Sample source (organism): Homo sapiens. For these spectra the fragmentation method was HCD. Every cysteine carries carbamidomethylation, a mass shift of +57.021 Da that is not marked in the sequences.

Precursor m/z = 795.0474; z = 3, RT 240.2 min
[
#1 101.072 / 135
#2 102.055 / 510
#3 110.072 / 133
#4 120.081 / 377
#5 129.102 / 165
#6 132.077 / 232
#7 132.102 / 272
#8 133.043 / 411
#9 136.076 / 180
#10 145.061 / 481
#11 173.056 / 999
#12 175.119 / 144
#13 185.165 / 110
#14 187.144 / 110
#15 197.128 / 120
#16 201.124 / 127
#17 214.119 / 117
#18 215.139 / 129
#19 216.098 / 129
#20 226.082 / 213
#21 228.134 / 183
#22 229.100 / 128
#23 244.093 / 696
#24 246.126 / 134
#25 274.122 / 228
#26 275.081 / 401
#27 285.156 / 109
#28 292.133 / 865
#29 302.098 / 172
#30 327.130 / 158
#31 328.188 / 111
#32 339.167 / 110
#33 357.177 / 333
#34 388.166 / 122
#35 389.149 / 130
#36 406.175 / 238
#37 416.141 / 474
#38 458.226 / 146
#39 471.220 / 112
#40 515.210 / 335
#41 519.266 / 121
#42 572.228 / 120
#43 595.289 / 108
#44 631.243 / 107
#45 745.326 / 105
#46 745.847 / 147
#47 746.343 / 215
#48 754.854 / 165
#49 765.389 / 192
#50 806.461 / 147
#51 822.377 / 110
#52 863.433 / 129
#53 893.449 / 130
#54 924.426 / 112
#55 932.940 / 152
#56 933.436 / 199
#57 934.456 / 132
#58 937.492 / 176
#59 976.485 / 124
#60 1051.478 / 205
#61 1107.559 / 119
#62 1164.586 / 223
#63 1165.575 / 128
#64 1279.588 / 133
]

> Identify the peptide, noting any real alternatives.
{"[Carbamyl]-EENVGLHQTLDQTLNELNCI": 0.99}

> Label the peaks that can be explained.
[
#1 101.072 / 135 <Imm-Q>
#2 102.055 / 510 <Imm-E>
#3 110.072 / 133 <Imm-H>
#4 120.081 / 377 <unknown>
#5 129.102 / 165 <unknown>
#6 132.077 / 232 <unknown>
#7 132.102 / 272 <y1>
#8 133.043 / 411 <Imm-C(cam)>
#9 136.076 / 180 <unknown>
#10 145.061 / 481 <a1>
#11 173.056 / 999 <b1>
#12 175.119 / 144 <unknown>
#13 185.165 / 110 <unknown>
#14 187.144 / 110 <int(TL-CO)>
#15 197.128 / 120 <int(TL-H2O)>
#16 201.124 / 127 <unknown>
#17 214.119 / 117 <int(NV)>
#18 215.139 / 129 <int(TL)>
#19 216.098 / 129 <int(EN-CO)>
#20 226.082 / 213 <int(EN-H2O)>
#21 228.134 / 183 <int(LN)>
#22 229.100 / 128 <unknown>
#23 244.093 / 696 <int(EN)>
#24 246.126 / 134 <unknown>
#25 274.122 / 228 <y2-H2O>
#26 275.081 / 401 <int(NC)>
#27 285.156 / 109 <unknown>
#28 292.133 / 865 <y2>
#29 302.098 / 172 <b2>
#30 327.130 / 158 <unknown>
#31 328.188 / 111 <unknown>
#32 339.167 / 110 <unknown>
#33 357.177 / 333 <int(LDQ)>
#34 388.166 / 122 <y3-H2O>
#35 389.149 / 130 <y3-NH3>
#36 406.175 / 238 <y3>
#37 416.141 / 474 <b3>
#38 458.226 / 146 <int(QTLD)>
#39 471.220 / 112 <int(NELN)>
#40 515.210 / 335 <b4>
#41 519.266 / 121 <y4>
#42 572.228 / 120 <b5>
#43 595.289 / 108 <unknown>
#44 631.243 / 107 <unknown>
#45 745.326 / 105 <y6-NH3>
#46 745.847 / 147 <b13-H2O²⁺>
#47 746.343 / 215 <b13-NH3²⁺>
#48 754.854 / 165 <b13²⁺>
#49 765.389 / 192 <unknown>
#50 806.461 / 147 <unknown>
#51 822.377 / 110 <b7>
#52 863.433 / 129 <unknown>
#53 893.449 / 130 <unknown>
#54 924.426 / 112 <b16-NH3²⁺>
#55 932.940 / 152 <b16²⁺>
#56 933.436 / 199 <b16²⁺ M+1>
#57 934.456 / 132 <unknown>
#58 937.492 / 176 <unknown>
#59 976.485 / 124 <y8>
#60 1051.478 / 205 <b9>
#61 1107.559 / 119 <unknown>
#62 1164.586 / 223 <unknown>
#63 1165.575 / 128 <unknown>
#64 1279.588 / 133 <b11>
]